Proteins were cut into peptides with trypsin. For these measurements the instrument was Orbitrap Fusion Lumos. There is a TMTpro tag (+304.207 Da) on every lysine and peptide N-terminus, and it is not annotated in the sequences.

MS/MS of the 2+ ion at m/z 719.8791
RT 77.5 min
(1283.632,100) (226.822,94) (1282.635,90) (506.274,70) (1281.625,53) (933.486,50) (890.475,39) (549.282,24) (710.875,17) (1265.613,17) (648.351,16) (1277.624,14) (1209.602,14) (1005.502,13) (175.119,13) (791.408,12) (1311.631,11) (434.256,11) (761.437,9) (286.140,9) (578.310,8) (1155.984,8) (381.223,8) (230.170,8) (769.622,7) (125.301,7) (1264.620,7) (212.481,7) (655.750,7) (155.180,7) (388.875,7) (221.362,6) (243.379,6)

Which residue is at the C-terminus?
R, that is, arginine.

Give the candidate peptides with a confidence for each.
Q[Deamidated]DVLGDLMSR
Confidence in the match: firm

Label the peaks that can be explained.
- y4, 506.274
- b6, 933.486
- y8, 890.475
- b2, 549.282
- prec-18(2+), 710.875
- b3, 648.351
- y9, 1005.502
- y1, 175.119
- y7, 791.408
- b1, 434.256
- b4, 761.437
- internal LGD, 286.140

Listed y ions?
y1, y4, y7, y8 and y9.

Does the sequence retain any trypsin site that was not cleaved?
Missed cleavages: none.